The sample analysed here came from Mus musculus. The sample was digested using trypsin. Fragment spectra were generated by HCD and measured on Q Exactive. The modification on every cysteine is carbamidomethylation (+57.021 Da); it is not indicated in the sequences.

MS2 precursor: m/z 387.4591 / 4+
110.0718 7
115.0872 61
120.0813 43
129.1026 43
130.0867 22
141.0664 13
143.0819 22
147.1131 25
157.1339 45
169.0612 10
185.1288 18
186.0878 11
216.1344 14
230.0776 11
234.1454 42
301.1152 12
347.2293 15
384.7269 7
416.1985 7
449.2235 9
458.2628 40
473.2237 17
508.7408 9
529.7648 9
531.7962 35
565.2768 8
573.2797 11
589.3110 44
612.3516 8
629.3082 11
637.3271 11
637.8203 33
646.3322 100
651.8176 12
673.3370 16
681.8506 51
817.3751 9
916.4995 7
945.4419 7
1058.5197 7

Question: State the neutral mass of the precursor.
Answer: 1545.807 Da; that is (m/z − 1.00728) times 4.

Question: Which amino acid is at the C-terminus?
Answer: K, lysine.

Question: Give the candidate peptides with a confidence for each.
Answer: LAANDFFRHQLSK
Posterior probability: 99%

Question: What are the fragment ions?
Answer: imm H at 110.0718; internal-AA-CO at 115.0872; imm F at 120.0813; y1-H2O at 129.1026; y1-NH3 at 130.0867; internal-AA at 143.0819; y1 at 147.1131; a2 at 157.1339; b2 at 185.1288; internal-AN at 186.0878; y2-H2O at 216.1344; internal-ND at 230.0776; y2 at 234.1454; internal-AND at 301.1152; y3 at 347.2293; y6++ at 384.7269; y7++ at 458.2628; y8++ at 531.7962; y9++ at 589.3110; y5 at 612.3516; y10-H2O++ at 637.3271; y10-NH3++ at 637.8203; y10++ at 646.3322; y11-NH3++ at 673.3370; y11++ at 681.8506

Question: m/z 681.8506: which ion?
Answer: That peak, m/z 681.8506, is y11++: the last 11 residues (ANDFFRHQLSK), charge 2+.

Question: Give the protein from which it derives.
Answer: Mitochondrial glutamate carrier 1 (Slc25a22, Q9D6M3), residues 84 to 96.